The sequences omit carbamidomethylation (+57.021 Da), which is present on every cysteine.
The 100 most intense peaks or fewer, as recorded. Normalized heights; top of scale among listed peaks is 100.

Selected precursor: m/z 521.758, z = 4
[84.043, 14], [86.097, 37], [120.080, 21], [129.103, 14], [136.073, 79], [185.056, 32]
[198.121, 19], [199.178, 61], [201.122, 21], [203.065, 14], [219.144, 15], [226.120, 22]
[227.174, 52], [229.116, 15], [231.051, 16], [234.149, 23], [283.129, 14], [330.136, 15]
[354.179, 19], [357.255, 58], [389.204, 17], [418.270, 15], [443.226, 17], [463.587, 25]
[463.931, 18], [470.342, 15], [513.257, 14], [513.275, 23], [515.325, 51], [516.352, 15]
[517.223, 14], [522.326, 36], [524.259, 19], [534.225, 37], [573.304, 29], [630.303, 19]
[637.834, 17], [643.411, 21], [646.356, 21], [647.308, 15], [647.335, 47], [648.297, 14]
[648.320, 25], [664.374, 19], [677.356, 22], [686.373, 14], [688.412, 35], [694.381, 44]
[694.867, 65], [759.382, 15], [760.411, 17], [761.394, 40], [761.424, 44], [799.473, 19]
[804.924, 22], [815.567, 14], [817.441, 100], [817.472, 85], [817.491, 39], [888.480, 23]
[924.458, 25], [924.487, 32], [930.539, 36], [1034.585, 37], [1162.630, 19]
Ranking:
#1 DDVFGYPQQFEDKPALSK, 0.90
Modified residues: none
Formula: C95H138N22O31
Explained intensity: 27%
Cleavages seen: 9 of 17
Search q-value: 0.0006
Source protein: Ubiquitin carboxyl-terminal hydrolase 9X (USP9X, Q93008)
Position in protein: 1615-1632
Interpreted peaks: imm. L/I = 86.097, imm. F = 120.080, y1-H2O = 129.103, imm. Y = 136.073, y4-NH3^2+ = 201.122, a2 = 203.065, y2 = 234.149, b3 = 330.136, int(PQQ) = 354.179, y4 = 418.270, y5 = 515.325, b5 = 534.225, y10-NH3^2+ = 573.304, y6 = 643.411, y12^2+ = 694.381, y9 = 1034.585, y10 = 1162.630

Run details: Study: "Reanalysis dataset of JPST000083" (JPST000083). The sample derives from Homo sapiens. Sample conditions: strain: 414C2 induced pluripotent stem cell line; material: cells. Peptides were produced with trypsin as the protease. Instrument | TripleTOF 5600.